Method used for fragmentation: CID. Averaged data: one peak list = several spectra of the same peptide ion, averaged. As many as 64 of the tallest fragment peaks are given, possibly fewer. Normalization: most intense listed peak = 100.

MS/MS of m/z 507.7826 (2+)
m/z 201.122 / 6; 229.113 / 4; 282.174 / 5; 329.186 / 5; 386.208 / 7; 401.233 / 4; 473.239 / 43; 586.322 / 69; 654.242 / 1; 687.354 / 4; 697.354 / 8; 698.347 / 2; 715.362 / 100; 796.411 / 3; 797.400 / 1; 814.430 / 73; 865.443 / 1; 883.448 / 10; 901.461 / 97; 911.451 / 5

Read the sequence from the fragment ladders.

The precursor at m/z 507.7826, charge 2+, has a neutral mass of 1013.551 Da.

y ions in order from the C-terminus, measured from water plus a proton (19.018):
y(n) 329.186: +310.168 = a stretch of undetermined residues
y(n) 386.208: +57.022 = G
y(n) 473.239: +87.031 = S
y(n) 586.322: +113.083 = L/I
y(n) 715.362: +129.040 = E
y(n) 814.430: +99.068 = V
y(n) 901.461: +87.031 = S
Delta mass, final y ion to intact peptide (MH+): 113.10 = L/I

Sequence with mass gaps: LSVELSG<gap 310.168>. Any L could be I.

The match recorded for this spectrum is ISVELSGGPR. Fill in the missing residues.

Gap 310.168 -> GPR (310.175)
The peptide's calculated mass is 1013.551 Da.

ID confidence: almost certain
Peak labels: 329.19 (y3) | 386.21 (y4) | 473.24 (y5) | 586.32 (y6) | 715.36 (y7) | 814.43 (y8) | 901.46 (y9) | 201.12 (b2) | 697.35 (y7-H2O) | 796.41 (y8-H2O) | 797.40 (y8-NH3) | 883.45 (y9-H2O) | 282.17 (b3-H2O) | 229.11 (internal VE) | 698.35 (y7-H2O 13C)